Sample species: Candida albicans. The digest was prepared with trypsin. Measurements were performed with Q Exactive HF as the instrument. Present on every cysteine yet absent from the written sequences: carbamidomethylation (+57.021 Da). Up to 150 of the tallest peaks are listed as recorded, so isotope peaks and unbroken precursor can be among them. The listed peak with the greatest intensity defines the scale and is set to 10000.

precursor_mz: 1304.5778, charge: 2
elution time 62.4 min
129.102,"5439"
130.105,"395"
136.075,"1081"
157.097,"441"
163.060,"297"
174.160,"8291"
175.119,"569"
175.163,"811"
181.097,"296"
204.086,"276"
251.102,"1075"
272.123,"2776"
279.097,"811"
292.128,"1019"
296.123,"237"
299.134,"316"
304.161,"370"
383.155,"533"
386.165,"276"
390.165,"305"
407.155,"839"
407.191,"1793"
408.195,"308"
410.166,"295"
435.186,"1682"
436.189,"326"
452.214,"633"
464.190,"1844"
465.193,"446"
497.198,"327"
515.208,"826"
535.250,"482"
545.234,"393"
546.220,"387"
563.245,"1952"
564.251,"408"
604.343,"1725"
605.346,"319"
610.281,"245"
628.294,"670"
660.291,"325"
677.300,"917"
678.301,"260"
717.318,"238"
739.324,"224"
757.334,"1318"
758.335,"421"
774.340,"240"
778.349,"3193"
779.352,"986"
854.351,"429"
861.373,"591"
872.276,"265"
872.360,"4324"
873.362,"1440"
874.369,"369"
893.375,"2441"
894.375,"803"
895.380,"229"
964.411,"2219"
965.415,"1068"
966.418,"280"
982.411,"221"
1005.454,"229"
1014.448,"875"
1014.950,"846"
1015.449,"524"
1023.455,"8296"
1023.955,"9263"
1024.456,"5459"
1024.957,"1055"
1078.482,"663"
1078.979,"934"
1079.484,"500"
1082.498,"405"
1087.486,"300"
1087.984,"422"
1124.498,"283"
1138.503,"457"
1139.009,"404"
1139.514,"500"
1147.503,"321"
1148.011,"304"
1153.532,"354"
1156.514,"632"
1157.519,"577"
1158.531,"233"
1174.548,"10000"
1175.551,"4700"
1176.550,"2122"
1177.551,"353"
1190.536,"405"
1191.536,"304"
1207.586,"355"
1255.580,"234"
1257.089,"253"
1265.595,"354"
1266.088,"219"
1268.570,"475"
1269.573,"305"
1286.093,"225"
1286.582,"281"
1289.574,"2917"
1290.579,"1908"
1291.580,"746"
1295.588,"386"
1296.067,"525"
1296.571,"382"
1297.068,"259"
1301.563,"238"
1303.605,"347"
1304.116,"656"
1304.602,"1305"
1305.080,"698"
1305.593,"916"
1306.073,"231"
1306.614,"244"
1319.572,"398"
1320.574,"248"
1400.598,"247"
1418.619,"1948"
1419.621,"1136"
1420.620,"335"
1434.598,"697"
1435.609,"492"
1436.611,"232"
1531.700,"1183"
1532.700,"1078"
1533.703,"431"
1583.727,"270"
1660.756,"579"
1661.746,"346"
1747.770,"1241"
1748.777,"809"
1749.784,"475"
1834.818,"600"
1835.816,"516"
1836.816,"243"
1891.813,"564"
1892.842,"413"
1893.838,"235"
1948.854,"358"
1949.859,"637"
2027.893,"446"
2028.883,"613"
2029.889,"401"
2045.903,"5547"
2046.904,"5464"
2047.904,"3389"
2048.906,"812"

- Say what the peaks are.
  129.102 → a2
130.105 → a2 M+1
136.075 → imm. Y
157.097 → b2
175.119 → y1
251.102 → int. DY-CO
272.123 → b3
279.097 → int. DY
292.128 → int. YQ
299.134 → int. PGGS
304.161 → y2
386.165 → int. PGGSS
407.155 → int. DYQ
407.191 → a4
408.195 → a4 M+1
435.186 → b4
436.189 → b4 M+1
464.190 → y3
465.193 → y3 M+1
515.208 → int. PGGSSE
535.250 → a5
545.234 → b5-H2O
546.220 → b5-NH3
563.245 → b5
564.251 → b5 M+1
660.291 → b6
677.300 → y5
678.301 → y5 M+1
717.318 → b7
774.340 → b8
778.349 → y6
779.352 → y6 M+1
861.373 → b9
893.375 → y7
894.375 → y7 M+1
895.380 → y7 M+2
964.411 → y8
965.415 → y8 M+1
966.418 → y8 M+2
1014.448 → y19-H2O++
1014.950 → y19-H2O++ M+1
1015.449 → y19-H2O++ M+2
1023.455 → y19++
1023.955 → y19++ M+1
1024.456 → y19++ M+2
1024.957 → y19++ M+3
1078.482 → y20-H2O++
1078.979 → y20-H2O++ M+1
1079.484 → y20-H2O++ M+2
1087.486 → y20++
1087.984 → y20++ M+1
1174.548 → y10
1175.551 → y10 M+1
1176.550 → y10 M+2
1177.551 → y10 M+3
1190.536 → b12
1191.536 → b12 M+1
1289.574 → y11
1290.579 → y11 M+1
1291.580 → a13
1296.067 → p-NH3++
1296.571 → p-NH3++ M+1
1297.068 → p-NH3++ M+2
1301.563 → b13-H2O
1319.572 → b13
1320.574 → b13 M+1
1400.598 → y12-H2O
1418.619 → y12
1419.621 → y12 M+1
1420.620 → y12 M+2
1434.598 → b14
1435.609 → b14 M+1
1436.611 → b14 M+2
1531.700 → y13
1532.700 → y13 M+1
1533.703 → y13 M+2
1660.756 → y14
1661.746 → y14 M+1
1747.770 → y15
1748.777 → y15 M+1
1749.784 → y15 M+2
1834.818 → y16
1835.816 → y16 M+1
1836.816 → y16 M+2
1891.813 → y17
1948.854 → y18
1949.859 → y18 M+1
2027.893 → b20-H2O
2028.883 → b20-H2O M+1
2029.889 → b20-H2O M+2
2045.903 → b20
2046.904 → b20 M+1
2047.904 → b20 M+2
2048.906 → b20 M+3

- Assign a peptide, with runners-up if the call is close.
  1) GVDYQPGGSSELEDPLADTNVCER (confidence 99%)

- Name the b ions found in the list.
  b2, b3, b4, b5, b6, b7, b8, b9, b12, b13, b14 and b20.

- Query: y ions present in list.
  y1, y2, y3, y5, y6, y7, y8, y10, y11, y12, y13, y14, y15, y16, y17, y18, y19 and y20.

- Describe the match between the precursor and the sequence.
  By calculation the m/z is 1304.5770, which means an error of +0.6 ppm.